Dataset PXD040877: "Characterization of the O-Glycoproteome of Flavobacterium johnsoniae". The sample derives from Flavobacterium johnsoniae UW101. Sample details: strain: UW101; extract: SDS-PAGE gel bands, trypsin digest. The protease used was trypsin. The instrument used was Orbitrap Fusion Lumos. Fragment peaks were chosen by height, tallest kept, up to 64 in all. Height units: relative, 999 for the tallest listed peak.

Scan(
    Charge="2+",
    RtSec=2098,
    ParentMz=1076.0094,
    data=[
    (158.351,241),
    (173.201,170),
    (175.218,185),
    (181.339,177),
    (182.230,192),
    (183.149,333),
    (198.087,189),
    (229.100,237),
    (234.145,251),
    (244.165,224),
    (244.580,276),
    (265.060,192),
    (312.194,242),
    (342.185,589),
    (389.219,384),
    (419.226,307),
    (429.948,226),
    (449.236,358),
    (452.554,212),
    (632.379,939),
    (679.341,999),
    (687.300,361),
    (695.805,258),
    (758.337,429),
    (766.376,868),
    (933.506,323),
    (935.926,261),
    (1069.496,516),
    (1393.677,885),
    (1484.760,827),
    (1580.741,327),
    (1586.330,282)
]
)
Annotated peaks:
ion	m/z
y4	419.226
y6	679.341
y7	766.376
y10	1069.496
y13	1393.677
b2	229.100
b3	342.185
b6	687.300
b7	758.337
internal PIT	312.194
Proposed sequence: MPITEDAPVQTAMSPYGNTK (90%)
Modified residues: none
Formula: C92H147N23O32S2
Calculated monoisotopic mass: 2150.0024 Da
Precursor mass error: +0.9 ppm
Explained intensity: 44%
Backbone bonds with an ion: 8 of 19
From protein: UDP-glucose 4-epimerase (Fjoh_1728, A5FJ52)
Position in protein: 135-154
Order not shown by the fragments: M1-P2, T4-D6, P8-Q10, T11-M13, P15-Y16, G17-K20